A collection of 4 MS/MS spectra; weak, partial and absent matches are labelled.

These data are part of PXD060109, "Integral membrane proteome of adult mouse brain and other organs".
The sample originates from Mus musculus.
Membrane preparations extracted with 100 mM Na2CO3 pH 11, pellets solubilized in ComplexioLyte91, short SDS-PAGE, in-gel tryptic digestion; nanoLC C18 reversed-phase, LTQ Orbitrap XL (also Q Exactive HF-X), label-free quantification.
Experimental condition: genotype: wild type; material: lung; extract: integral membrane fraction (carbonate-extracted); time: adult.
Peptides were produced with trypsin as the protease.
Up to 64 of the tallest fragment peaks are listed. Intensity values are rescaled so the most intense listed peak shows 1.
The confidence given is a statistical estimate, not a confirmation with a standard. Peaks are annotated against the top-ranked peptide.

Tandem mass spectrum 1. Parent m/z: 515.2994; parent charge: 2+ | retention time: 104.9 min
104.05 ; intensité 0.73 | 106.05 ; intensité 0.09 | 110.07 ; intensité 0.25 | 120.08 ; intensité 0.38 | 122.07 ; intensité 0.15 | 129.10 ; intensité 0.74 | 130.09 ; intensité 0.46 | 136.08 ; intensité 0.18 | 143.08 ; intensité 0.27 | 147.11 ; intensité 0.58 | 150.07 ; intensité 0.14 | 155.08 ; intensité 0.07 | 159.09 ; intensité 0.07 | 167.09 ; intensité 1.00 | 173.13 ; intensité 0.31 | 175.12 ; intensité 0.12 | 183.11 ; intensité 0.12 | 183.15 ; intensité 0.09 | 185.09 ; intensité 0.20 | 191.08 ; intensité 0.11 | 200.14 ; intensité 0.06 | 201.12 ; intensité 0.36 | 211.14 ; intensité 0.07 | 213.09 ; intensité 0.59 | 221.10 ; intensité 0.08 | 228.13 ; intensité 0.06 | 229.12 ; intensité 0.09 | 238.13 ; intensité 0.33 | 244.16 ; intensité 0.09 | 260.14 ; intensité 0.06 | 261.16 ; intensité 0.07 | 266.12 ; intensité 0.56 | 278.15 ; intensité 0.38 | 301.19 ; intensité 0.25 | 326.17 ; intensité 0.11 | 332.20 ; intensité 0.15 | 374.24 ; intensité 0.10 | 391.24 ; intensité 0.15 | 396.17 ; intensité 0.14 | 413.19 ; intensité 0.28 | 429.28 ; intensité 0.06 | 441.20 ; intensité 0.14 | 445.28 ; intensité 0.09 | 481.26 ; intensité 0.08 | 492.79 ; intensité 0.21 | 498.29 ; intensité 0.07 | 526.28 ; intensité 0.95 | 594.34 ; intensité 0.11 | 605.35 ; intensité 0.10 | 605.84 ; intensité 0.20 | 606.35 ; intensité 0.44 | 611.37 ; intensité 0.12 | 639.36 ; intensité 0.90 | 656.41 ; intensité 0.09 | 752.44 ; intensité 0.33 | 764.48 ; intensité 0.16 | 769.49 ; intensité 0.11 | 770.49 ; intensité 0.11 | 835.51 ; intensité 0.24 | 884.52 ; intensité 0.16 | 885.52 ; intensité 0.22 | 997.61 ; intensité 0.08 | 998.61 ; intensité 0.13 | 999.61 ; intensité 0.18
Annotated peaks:
147.11	y1
278.15	y2
391.24	y3
764.48	y6
835.51	y7
266.12	b2
413.19	b3
526.28	b4
639.36	b5
752.44	b6
129.10	y1-H2O
130.09	y1-NH3
260.14	y2-H2O
167.09	a1
238.13	a2
611.37	a5
261.16	FL internal
332.20	AFL internal
374.24	FLI internal
445.28	AFLI internal
104.05	immonium M
110.07	immonium H
120.08	immonium F
Candidate peptides:
* H(cam)AFLILMK, medium
* (cam)-HAFLILMK, very low

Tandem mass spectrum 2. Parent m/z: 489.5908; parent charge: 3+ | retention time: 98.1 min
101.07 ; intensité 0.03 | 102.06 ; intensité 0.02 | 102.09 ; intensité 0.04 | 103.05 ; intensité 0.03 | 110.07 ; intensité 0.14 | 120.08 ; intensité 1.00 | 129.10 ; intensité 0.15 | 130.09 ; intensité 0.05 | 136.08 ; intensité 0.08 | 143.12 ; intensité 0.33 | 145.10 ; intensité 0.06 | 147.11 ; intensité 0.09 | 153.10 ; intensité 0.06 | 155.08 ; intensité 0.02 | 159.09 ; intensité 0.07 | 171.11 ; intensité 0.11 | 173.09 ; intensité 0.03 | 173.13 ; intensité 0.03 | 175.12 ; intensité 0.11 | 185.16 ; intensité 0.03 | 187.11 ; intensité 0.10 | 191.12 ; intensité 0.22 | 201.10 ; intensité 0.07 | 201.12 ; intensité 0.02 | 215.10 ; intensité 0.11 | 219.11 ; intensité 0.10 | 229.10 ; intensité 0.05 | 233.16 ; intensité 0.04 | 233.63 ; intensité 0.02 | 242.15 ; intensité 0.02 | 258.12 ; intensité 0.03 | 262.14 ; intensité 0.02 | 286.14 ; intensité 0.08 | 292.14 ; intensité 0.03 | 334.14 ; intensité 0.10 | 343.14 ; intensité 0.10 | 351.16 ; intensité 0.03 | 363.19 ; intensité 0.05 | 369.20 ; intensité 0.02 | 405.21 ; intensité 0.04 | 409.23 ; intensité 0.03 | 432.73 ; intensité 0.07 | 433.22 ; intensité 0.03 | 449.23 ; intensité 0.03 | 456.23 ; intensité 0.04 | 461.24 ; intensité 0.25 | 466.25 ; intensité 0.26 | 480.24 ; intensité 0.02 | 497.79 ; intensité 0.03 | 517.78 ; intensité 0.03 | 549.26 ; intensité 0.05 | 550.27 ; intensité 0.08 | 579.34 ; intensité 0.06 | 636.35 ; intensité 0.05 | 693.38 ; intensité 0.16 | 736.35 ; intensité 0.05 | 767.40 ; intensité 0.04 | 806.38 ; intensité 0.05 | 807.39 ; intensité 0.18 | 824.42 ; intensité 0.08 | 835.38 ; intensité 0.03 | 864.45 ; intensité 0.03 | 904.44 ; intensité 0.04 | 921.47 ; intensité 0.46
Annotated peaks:
175.12	y1
369.20	y2
466.25	y3
233.63	y3++
579.34	y4
693.38	y5
824.42	y6
921.47	y7
461.24	y7++
517.78	y8++
219.11	b2
334.14	b3
449.23	y3-NH3
807.39	y6-NH3
904.44	y7-NH3
201.10	b2-H2O
191.12	a2
187.11	DV-CO internal
215.10	DV internal
229.10	PM internal
286.14	ADV internal
292.14	PH(cam) internal
343.14	PMN internal
456.23	IPMN internal
110.07	immonium H
120.08	immonium F
Candidate peptides:
* FADVIPMNLPH(cam)R, fairly high
Share of listed intensity explained: 66% | Bond coverage: 10 of 11 | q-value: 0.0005

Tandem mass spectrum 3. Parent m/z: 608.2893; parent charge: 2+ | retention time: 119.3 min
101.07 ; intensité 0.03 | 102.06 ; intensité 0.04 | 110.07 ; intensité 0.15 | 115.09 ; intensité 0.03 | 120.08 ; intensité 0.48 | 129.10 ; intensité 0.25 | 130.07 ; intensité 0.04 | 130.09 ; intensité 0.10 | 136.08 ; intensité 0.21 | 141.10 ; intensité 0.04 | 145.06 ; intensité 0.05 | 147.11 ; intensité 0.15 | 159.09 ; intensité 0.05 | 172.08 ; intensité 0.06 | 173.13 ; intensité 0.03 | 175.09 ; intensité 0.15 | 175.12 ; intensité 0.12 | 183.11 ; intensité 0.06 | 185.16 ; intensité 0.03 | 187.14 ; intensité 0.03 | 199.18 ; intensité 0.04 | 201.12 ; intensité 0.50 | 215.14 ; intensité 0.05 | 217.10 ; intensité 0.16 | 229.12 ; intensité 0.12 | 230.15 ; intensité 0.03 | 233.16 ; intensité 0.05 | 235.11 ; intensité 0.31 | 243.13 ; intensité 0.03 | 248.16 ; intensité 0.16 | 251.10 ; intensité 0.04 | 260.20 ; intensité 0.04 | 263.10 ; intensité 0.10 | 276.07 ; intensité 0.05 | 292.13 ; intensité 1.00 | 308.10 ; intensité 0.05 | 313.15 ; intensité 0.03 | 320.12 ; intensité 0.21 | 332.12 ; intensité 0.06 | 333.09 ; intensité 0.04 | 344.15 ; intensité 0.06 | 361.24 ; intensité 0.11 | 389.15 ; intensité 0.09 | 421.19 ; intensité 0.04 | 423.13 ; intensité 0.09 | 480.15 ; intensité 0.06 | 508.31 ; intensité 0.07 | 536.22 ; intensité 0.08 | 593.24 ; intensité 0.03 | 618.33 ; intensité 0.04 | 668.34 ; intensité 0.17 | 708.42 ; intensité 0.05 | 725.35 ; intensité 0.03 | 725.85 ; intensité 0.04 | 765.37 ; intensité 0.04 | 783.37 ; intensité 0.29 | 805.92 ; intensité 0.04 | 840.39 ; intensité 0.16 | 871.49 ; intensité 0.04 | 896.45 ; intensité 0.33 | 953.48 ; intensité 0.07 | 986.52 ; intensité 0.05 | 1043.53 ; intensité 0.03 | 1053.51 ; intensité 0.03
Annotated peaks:
147.11	y1
248.16	y2
361.24	y3
508.31	y4
668.34	y5
783.37	y6
896.45	y7
1043.53	y8
320.12	b2
129.10	y1-H2O
130.09	y1-NH3
230.15	y2-H2O
145.06	a1
292.13	a2
187.14	LT-CO internal
201.12	ID-CO internal
215.14	LT internal
229.12	ID internal
276.07	DC(cam) internal
308.10	C(cam)F internal
389.15	IDC(cam) internal
421.19	C(cam)FL internal
423.13	DC(cam)F internal
536.22	FIDC(cam) internal
120.08	immonium F
Candidate peptides:
* (cam)-DFIDC(cam)FLTK, low
* D(cam)FIDC(cam)FLTK, very low

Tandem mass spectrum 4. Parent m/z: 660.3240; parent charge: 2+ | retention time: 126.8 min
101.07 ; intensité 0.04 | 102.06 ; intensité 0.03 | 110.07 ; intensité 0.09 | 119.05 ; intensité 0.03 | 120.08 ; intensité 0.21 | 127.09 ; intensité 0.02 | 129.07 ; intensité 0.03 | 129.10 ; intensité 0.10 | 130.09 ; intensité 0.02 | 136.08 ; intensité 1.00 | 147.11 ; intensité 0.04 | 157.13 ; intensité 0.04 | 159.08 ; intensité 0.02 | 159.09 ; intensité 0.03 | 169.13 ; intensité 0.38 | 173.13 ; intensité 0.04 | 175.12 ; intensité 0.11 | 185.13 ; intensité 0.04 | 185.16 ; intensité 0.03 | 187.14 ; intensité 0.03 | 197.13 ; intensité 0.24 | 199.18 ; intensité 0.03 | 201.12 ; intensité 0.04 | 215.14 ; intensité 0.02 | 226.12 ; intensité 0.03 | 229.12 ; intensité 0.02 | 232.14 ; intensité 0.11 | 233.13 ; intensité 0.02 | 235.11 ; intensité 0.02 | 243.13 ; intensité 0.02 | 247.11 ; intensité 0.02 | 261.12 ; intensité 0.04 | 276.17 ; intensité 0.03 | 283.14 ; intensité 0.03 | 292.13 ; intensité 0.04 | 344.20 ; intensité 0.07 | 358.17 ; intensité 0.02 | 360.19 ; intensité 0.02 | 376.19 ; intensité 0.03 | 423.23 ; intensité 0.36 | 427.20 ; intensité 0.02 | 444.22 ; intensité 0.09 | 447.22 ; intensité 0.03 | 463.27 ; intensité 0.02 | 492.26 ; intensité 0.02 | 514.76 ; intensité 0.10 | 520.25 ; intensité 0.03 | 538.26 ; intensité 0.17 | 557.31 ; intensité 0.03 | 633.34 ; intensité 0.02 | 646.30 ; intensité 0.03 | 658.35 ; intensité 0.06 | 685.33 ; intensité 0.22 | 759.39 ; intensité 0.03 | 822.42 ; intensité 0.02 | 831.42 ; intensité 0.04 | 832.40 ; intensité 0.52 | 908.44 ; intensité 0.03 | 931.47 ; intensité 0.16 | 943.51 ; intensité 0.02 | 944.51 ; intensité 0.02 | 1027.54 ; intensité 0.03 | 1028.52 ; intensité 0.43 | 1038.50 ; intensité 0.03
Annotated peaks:
175.12	y1
276.17	y2
423.23	y3
538.26	y4
685.33	y5
832.40	y6
931.47	y7
1028.52	y8
514.76	y8++
129.07	b2
292.13	b3
520.25	y4-H2O
101.07	a2
169.13	PV-CO internal
197.13	PV internal
233.13	YP-CO internal
235.11	AY internal
261.12	YP internal
344.20	PVF internal
360.19	YPV internal
120.08	immonium F
136.08	immonium Y
Candidate peptides:
* GAYPVFFN(deam)FTR, high
Share of listed intensity explained: 74% | Bond coverage: 9 of 10 | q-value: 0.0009